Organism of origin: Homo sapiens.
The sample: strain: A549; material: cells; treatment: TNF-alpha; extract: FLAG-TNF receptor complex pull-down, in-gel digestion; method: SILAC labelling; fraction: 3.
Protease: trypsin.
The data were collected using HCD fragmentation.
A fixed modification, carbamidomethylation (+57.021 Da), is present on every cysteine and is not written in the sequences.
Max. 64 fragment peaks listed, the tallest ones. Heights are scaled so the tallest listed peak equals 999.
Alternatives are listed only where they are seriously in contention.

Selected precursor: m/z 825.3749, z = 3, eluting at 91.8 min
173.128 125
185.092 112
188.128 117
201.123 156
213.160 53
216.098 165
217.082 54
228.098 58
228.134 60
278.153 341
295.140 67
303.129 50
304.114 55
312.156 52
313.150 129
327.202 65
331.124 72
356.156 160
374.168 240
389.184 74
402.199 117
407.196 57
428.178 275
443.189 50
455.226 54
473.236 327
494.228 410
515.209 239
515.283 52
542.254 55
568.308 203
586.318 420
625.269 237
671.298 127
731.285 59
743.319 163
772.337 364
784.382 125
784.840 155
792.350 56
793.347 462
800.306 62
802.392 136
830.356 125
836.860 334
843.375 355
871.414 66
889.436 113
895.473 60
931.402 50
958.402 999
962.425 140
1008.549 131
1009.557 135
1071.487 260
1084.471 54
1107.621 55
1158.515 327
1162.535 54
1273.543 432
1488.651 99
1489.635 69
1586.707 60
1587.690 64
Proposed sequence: ASSQVLSESPSQDSLDAFMSEMK 0.99
Modifications: none
Monoisotopic mass: 2473.0989 Da
Share of listed intensity explained: 80%
Protein match: Kanadaptin (SLC4A1AP, Q9BWU0)
Location: 468-490
Taxon: Homo sapiens
Precursor neutral mass: 2473.103 Da
Matched peaks:
  173.128 LS-CO internal
  185.092 SP internal
  201.123 LS internal
  213.160 VL internal
  216.098 SQ internal
  217.082 SE internal
  228.098 b3-H2O
  228.134 QV internal
  278.153 y2
  295.140 PSQ-H2O internal
  303.129 SSQ internal
  304.114 SES internal
  313.150 PSQ internal
  331.124 SQD internal
  356.156 b4-H2O
  374.168 b4
  389.184 y3-H2O
  402.199 SSQV internal
  407.196 y3
  428.178 PSQD internal
  455.226 b5-H2O
  473.236 b5
  494.228 y4
  515.209 PSQDS internal
  568.308 b6-H2O
  586.318 b6
  625.269 y5
  772.337 y6
  784.382 b8-H2O
  784.840 y14-NH3^2
  793.347 y14^2
  802.392 b8
  836.860 y15^2
  843.375 y7
  871.414 b9-H2O
  958.402 y8
  1071.487 y9
  1158.515 y10
  1273.543 y11